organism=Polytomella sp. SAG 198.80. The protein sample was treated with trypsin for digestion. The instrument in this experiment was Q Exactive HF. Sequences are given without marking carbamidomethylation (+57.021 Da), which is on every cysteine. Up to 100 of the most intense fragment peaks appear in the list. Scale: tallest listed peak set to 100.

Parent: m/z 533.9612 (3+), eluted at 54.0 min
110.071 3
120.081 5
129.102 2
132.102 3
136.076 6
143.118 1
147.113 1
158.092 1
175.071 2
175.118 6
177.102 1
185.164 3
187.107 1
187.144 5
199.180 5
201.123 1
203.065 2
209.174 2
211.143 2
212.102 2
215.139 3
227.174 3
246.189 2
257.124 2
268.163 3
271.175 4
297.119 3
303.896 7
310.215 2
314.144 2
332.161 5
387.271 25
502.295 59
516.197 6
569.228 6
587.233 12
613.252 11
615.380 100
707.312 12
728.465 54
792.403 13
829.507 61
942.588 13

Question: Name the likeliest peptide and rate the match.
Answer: SDQNAAALTILDVIR
Confidence: confident
Other possibilities: none in contention

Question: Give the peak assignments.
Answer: {"y1-NH3": 158.092, "a2": 175.071, "y1": 175.118, "int. LT-CO": 187.144, "int. IL-CO": 199.180, "b2": 203.065, "int. LT": 215.139, "int. IL": 227.174, "int. NAA": 257.124, "y2-NH3": 271.175, "int. QNA": 314.144, "y3": 387.271, "y4": 502.295, "b5": 516.197, "b6-H2O": 569.228, "b6": 587.233, "y5": 615.380, "y6": 728.465, "y7": 829.507, "y8": 942.588}

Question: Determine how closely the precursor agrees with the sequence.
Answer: m/z calculated: 533.9615. Resulting error: -0.6 ppm.

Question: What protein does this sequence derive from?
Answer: Uncharacterized protein (PPAR00522_LOCUS5650, A0A7S0YCV8, Polytomella parva), residues 40 to 54.

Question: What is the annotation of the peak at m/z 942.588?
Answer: Ion: y8. m/z: 942.588. Corresponds to the last 8 residues (LTILDVIR), charge 1+.

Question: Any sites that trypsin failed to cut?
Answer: Zero missed sites.